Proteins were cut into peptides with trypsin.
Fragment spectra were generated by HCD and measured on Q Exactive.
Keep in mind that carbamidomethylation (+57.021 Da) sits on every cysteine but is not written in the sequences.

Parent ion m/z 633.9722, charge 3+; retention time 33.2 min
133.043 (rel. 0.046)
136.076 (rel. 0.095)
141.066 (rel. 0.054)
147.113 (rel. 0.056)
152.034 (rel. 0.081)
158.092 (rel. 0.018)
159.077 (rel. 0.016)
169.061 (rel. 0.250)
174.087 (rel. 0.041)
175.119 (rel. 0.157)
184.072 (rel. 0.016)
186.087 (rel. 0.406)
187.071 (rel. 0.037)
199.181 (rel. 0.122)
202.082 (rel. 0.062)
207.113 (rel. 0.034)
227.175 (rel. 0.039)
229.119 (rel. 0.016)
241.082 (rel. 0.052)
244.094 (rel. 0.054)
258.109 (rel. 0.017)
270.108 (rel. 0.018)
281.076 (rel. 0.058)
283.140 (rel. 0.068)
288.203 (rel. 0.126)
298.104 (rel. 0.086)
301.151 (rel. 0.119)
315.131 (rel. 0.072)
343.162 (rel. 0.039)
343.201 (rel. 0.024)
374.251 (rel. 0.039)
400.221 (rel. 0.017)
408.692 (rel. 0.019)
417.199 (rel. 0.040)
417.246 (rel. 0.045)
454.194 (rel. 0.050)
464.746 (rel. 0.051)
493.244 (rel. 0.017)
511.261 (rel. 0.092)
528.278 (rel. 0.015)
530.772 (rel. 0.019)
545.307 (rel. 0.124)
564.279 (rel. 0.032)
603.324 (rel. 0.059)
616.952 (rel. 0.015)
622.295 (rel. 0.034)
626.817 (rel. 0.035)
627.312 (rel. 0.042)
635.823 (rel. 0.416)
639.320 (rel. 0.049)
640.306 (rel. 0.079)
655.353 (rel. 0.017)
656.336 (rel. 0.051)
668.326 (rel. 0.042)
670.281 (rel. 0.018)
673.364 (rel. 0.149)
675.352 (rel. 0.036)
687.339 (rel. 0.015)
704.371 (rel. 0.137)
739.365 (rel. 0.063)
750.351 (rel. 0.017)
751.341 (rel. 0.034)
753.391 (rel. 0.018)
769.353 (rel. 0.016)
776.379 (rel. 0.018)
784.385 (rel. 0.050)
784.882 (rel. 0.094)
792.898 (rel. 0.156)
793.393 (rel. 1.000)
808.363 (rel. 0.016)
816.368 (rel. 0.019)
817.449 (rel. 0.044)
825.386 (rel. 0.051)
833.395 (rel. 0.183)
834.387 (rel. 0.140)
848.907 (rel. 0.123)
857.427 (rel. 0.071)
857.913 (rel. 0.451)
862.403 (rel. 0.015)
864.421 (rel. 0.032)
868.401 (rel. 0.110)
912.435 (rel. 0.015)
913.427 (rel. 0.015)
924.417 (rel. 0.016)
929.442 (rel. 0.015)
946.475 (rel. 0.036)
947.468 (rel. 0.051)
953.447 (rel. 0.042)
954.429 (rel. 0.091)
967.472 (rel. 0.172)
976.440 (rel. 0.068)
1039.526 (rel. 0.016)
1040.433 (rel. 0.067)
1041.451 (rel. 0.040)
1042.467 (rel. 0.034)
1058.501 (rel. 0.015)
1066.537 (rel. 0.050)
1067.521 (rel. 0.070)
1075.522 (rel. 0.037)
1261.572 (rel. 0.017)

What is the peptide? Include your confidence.
  GQEPARADQ(deam)LCQQELR [fairly confident]

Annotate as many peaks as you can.
175.119 -> y1, 288.203 -> y2, 417.246 -> y3, 545.307 -> y4, 673.364 -> y5, 833.395 -> y6, 417.199 -> y6 2+, 946.475 -> y7, 1075.522 -> y8, 793.393 -> y13 2+, 857.913 -> y14 2+, 186.087 -> b2, 315.131 -> b3, 639.320 -> b6, 825.386 -> b8, 954.429 -> b9, 1067.521 -> b10, 400.221 -> y3-NH3, 528.278 -> y4-NH3, 655.353 -> y5-H2O, 656.336 -> y5-NH3, 816.368 -> y6-NH3, 408.692 -> y6-NH3 2+, 1058.501 -> y8-NH3, 784.385 -> y13-H2O 2+, 784.882 -> y13-NH3 2+, 848.907 -> y14-H2O 2+, 913.427 -> y15-NH3 2+, 169.061 -> b2-NH3, 298.104 -> b3-NH3, 622.295 -> b6-NH3, 808.363 -> b8-NH3, 158.092 -> a2, 159.077 -> int. AD-CO, 187.071 -> int. AD, 258.109 -> int. QE, 511.261 -> int. PARAD, 640.306 -> int. PARADQ(deam), 133.043 -> imm C(cam)

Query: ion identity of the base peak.
That peak, m/z 793.393, is y13 2+: the last 13 residues (PARADQLCQQELR), charge 2+.